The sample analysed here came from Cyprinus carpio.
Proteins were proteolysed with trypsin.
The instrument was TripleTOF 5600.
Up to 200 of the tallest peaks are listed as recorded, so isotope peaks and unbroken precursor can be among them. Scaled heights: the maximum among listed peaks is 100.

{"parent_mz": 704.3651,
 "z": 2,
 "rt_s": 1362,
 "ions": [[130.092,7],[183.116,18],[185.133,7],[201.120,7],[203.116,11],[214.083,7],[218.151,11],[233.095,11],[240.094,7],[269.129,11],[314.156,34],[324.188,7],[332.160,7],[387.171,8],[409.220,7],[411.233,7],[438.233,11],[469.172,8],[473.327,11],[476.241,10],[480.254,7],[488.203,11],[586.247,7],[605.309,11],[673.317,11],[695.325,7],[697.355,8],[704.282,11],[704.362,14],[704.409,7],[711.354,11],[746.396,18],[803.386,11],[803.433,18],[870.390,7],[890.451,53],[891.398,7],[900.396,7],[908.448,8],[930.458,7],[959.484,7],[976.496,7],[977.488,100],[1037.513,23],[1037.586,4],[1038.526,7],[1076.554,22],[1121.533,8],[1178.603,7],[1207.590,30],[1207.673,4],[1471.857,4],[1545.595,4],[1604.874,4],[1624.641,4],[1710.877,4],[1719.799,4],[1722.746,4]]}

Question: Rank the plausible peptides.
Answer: VTMVSSGGSEVGVAK
Probability: 99%
Alternative assignments: none found

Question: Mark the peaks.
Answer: y2 at 218.151; y8 at 746.396; y9 at 803.433; y10 at 890.451; y11 at 977.488; y12 at 1076.554; y13 at 1207.590; b2 at 201.120; b3 at 332.160; y11-H2O at 959.484; b2-H2O at 183.116; b3-H2O at 314.156; internal-TM at 233.095

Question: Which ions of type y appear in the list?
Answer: y2, y8, y9, y10, y11, y12 and y13.

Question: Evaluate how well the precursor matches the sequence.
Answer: Using the theoretical m/z of 704.3610, one obtains an error of +5.8 ppm.